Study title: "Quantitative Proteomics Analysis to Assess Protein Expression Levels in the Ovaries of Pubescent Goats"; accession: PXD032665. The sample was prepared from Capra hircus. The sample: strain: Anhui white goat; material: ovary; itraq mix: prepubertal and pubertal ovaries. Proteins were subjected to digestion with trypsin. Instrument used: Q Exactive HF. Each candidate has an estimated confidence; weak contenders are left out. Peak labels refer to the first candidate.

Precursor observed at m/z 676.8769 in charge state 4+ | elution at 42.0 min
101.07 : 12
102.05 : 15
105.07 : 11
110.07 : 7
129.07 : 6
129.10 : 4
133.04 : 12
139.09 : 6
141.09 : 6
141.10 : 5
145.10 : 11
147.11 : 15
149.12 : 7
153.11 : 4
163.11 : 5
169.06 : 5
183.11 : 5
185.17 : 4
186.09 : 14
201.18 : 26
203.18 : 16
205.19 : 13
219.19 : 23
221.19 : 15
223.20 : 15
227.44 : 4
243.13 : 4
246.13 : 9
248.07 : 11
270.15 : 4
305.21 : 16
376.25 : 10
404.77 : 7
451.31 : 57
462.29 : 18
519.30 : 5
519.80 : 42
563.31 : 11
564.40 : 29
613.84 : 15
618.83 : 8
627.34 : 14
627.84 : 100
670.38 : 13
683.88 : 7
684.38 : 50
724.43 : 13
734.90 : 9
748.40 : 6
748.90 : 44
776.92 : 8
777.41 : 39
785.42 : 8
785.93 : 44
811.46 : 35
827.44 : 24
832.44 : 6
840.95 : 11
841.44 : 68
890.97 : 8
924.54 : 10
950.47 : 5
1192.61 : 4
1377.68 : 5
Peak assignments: 451.31: y1 | 564.40: y2 | 724.43: y3 | 811.46: y4 | 924.54: y5 | 376.25: b1 | 404.77: b2²⁺ | 462.29: b3²⁺ | 519.80: b4²⁺ | 563.31: b5²⁺ | 627.84: b6²⁺ | 684.38: b7²⁺ | 748.90: b8²⁺ | 777.41: b9²⁺ | 841.44: b10²⁺ | 890.97: b11²⁺ | 618.83: b6-H2O²⁺ | 832.44: b10-H2O²⁺ | 186.09: GQ internal | 243.13: EL internal | 248.07: SC[+57.0215] internal | 101.07: immonium Q | 102.05: immonium E | 133.04: immonium C(cam) | 305.21: whole tag
Top hit: [+304.2054]-AK[+304.2054]DDSELEGQVISC[+57.0215]LK[+304.2054] (high, 99%)
Mods: an iTRAQ 8-plex tag on the N-terminus, an iTRAQ 8-plex tag on K2, carbamidomethylation on C14 and an iTRAQ 8-plex tag on K16
Elemental formula: C95[13C]21H198N29[15N]3O38S
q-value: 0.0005